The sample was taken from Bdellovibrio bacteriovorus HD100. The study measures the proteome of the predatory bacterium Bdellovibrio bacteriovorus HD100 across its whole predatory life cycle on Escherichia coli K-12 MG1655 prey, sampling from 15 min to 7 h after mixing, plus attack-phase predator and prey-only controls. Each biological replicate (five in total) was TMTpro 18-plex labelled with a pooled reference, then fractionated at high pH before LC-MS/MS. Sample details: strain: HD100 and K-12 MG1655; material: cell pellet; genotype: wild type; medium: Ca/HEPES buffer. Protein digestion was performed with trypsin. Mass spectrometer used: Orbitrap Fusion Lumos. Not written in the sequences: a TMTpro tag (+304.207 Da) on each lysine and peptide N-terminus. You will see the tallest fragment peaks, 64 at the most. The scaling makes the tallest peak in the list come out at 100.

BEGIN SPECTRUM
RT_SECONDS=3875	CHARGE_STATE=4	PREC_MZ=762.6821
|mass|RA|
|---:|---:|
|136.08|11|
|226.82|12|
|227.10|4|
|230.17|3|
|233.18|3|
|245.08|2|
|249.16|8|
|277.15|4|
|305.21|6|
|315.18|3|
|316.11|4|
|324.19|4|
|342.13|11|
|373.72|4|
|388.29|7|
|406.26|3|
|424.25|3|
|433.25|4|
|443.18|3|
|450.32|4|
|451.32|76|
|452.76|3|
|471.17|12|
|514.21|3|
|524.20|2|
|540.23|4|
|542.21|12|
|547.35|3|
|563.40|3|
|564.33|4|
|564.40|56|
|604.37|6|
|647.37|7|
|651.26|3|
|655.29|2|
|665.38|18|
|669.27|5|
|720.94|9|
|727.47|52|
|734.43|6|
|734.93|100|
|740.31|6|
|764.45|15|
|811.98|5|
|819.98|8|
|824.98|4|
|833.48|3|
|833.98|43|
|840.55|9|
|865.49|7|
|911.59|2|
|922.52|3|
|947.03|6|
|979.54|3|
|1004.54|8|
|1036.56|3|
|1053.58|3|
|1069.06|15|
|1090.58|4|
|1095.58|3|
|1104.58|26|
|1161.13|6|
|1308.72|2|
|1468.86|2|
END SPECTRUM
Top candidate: TGTTVTGGGKPTPEDEAIYIK (99%)
Modifications: only the fixed ones | Molecular formula: C117[13C]21H226N26[15N]6O43 | Calculated mass: 3046.7008 Da | Share of listed intensity explained: 84% | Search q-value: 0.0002 | Source protein: Protein containing CheY-like receiver (Bd2469, Q6MKD1) | Location: 141-161 | Protein's organism: Bdellovibrio bacteriovorus | Residues whose order the peaks leave open: G2-T3, P11-T12, P13-E14
Peak annotations:
* 451.32 = y1
* 564.40 = y2
* 727.47 = y3
* 840.55 = y4
* 911.59 = y5
* 406.26 = b1
* 564.33 = b3
* 665.38 = b4
* 764.45 = b5
* 865.49 = b6
* 922.52 = b7
* 979.54 = b8
* 1036.56 = b9
* 1468.86 = b10
* 734.93 = b10²⁺
* 833.98 = b12²⁺
* 947.03 = b14²⁺
* 1004.54 = b15²⁺
* 1069.06 = b16²⁺
* 1104.58 = b17²⁺
* 1161.13 = b18²⁺
* 647.37 = b4-H2O
* 824.98 = b12-H2O²⁺
* 1095.58 = b17-H2O²⁺
* 227.10 = int PE
* 245.08 = int ED
* 249.16 = int IY-CO
* 277.15 = int IY
* 316.11 = int DEA
* 342.13 = int PED
* 443.18 = int TPED
* 471.17 = int PEDE
* 540.23 = int PTPED
* 542.21 = int PEDEA
* 547.35 = int GGK
* 604.37 = int GGGK
* 655.29 = int PEDEAI
* 669.27 = int PTPEDE
* 136.08 = Y immonium
* 305.21 = intact tag